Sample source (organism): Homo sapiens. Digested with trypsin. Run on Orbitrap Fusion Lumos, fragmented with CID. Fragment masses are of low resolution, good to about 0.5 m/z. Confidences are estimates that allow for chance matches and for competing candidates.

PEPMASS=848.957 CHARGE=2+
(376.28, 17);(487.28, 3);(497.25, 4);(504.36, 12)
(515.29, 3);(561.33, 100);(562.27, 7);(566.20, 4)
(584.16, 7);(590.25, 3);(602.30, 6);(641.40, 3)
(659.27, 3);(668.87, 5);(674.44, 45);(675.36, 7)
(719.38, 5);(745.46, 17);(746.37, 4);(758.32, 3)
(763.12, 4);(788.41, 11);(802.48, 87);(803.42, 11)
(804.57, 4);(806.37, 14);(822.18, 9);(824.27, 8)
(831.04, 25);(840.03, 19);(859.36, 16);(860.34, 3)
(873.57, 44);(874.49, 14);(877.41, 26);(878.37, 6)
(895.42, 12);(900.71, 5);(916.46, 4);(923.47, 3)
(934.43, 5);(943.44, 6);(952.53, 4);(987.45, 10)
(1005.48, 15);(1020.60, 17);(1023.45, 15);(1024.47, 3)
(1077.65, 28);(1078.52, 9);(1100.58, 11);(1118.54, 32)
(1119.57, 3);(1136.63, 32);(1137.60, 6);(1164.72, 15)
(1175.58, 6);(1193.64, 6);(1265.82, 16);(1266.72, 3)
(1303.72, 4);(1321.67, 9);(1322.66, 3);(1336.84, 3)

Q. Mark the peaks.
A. 376.28 [y1], 487.28 [y2-NH3], 504.36 [y2], 515.29 [b6-H2O], 561.33 [y3], 562.27 [y3 M+1], 602.30 [b7-H2O], 659.27 [b8-H2O], 668.87 [y12++], 674.44 [y4], 675.36 [y4 M+1], 719.38 [y13++], 745.46 [y5], 746.37 [y5 M+1], 802.48 [y6], 803.42 [y6 M+1], 806.37 [b9-H2O], 824.27 [b9], 840.03 [p-H2O++], 873.57 [y7], 874.49 [y7 M+1], 877.41 [b10-H2O], 878.37 [b10-H2O M+1], 895.42 [b10], 934.43 [b11-H2O], 952.53 [b11], 1005.48 [b12-H2O], 1020.60 [y8], 1023.45 [b12], 1024.47 [b12 M+1], 1077.65 [y9], 1078.52 [y9 M+1], 1118.54 [b13-H2O], 1136.63 [b13], 1137.60 [b13 M+1], 1164.72 [y10], 1175.58 [b14-H2O], 1193.64 [b14], 1265.82 [y11], 1266.72 [y11 M+1], 1303.72 [b15-H2O], 1321.67 [b15], 1322.66 [b15 M+1], 1336.84 [y12]

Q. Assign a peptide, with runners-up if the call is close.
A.
1) ATSTATSGFAGAIGQK[TMT6plex], almost certain

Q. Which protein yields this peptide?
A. Peroxisomal multifunctional enzyme type 2 (HSD17B4, P51659), residues 316 to 331.

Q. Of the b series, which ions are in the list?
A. b9, b10, b11, b12, b13, b14 and b15.

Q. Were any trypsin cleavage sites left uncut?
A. No site was missed.

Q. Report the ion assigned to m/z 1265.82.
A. The peak at m/z 1265.82 is the ion y11, which here means the last 11 residues (TSGFAGAIGQK), charge 1+.